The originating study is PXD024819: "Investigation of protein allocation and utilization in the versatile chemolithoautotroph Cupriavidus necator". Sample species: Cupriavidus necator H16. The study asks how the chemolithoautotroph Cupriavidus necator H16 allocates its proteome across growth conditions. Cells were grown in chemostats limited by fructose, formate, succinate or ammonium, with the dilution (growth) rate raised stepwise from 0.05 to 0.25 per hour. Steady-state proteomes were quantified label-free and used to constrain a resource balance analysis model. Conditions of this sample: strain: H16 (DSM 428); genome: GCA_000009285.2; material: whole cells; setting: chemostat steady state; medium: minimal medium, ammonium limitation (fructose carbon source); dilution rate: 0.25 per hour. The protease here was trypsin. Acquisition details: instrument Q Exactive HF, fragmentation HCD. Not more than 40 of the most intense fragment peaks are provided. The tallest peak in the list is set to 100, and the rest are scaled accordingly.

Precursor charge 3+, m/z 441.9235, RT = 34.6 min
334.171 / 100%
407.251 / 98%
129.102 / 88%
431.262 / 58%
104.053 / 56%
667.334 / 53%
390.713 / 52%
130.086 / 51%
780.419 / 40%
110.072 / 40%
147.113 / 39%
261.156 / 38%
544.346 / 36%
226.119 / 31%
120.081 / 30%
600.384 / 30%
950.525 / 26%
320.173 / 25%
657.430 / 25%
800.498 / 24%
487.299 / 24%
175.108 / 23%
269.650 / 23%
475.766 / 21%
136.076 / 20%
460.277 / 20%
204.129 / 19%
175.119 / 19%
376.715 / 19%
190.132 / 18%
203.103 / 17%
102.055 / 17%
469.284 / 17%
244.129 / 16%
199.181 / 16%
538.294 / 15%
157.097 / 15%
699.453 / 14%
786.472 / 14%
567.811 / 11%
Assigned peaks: {"imm. E": 102.055, "imm. M": 104.053, "imm. H": 110.072, "y1-H2O+": 129.102, "y1-NH3+": 130.086, "y1+": 147.113, "b3++": 204.129, "y2-NH3+": 244.129, "y2+": 261.156, "b4++": 269.650, "b5++": 334.171, "b6++": 390.713, "b3+": 407.251, "y4+": 431.262, "b8++": 475.766, "b4+": 538.294, "y5+": 544.346, "y6+": 657.430, "b5+": 667.334, "b6+": 780.419, "y7+": 786.472, "b8+": 950.525}
Hits:
1. RLHMELIGLNK | 99%
Modifications: none | Calculated monoisotopic mass: 1322.7493 Da | Precursor error: -0.5 ppm | Matched intensity: 71% | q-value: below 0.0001 | Protein match: 4-hydroxy-tetrahydrodipicolinate synthase (dapA, Q0KCC6) | Protein's organism: Cupriavidus necator | Precursor neutral mass: 1322.749 Da